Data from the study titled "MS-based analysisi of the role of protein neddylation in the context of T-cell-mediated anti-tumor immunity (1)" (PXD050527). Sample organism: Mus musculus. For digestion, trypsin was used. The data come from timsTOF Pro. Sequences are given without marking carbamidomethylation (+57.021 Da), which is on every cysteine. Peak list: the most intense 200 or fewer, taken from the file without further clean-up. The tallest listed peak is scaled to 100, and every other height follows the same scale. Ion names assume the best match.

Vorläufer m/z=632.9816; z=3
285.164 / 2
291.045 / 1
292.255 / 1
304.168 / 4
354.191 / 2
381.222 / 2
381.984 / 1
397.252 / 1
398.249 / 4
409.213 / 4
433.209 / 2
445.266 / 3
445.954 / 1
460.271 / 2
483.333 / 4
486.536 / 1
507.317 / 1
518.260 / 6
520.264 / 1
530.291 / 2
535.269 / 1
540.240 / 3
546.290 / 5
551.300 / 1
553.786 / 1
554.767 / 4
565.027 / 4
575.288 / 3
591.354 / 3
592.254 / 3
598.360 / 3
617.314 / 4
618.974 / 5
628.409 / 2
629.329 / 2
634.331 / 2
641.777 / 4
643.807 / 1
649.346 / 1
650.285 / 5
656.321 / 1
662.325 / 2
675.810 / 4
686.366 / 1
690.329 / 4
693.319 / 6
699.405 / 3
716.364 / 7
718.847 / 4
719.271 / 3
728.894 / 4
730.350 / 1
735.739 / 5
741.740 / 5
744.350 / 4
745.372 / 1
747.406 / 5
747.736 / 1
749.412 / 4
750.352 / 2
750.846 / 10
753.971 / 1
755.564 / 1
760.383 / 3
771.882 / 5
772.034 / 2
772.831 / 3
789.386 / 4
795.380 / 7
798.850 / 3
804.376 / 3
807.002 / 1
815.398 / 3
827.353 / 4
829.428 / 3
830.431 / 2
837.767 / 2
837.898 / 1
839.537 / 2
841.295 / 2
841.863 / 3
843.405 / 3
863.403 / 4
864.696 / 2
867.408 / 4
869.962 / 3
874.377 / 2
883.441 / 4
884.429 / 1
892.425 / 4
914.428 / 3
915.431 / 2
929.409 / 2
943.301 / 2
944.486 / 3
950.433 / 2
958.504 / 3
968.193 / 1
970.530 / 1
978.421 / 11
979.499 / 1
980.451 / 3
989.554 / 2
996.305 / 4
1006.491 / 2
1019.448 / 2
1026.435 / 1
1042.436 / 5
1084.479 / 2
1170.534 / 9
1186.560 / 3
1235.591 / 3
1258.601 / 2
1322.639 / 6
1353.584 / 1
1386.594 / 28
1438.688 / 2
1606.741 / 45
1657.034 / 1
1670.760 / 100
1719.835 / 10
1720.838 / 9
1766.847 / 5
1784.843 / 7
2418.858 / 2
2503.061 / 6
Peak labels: 304.17 is y2, 381.22 is b4-NH3, 398.25 is b4, 433.21 is y3, 546.29 is y4, 598.36 is b6, 629.33 is y5-CH4SO, 641.78 is y10-NH3^2, 650.29 is y10^2, 693.32 is y5, 716.36 is y6-CH4SO, 750.35 is y12^2, 798.85 is y13-NH3^2, 827.35 is y14-NH3^2, 863.40 is y7-CH4SO, 892.43 is y15^2, 970.53 is b9, 1042.44 is y8, 1170.53 is y9, 1186.56 is b11-H2O, 1386.59 is y11, 1670.76 is y14, 1719.84 is y15-CH4SO, 1720.84 is y15-CH4SO 13C, 1766.85 is y15-NH3
Likeliest peptide: LIGNLSEKDM(ox)SM(ox)LEER (high)
Mods: oxidation on M10 and oxidation on M12
Calculated monoisotopic mass: 1895.8969 Da
Share of listed intensity explained: 42%
Bonds covered: 12 of 15
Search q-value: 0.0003
Source protein: Cytoskeleton-associated protein 5 (Ckap5, A2AGT5)
Position in protein: 1404-1419
Precursor neutral mass: 1895.923 Da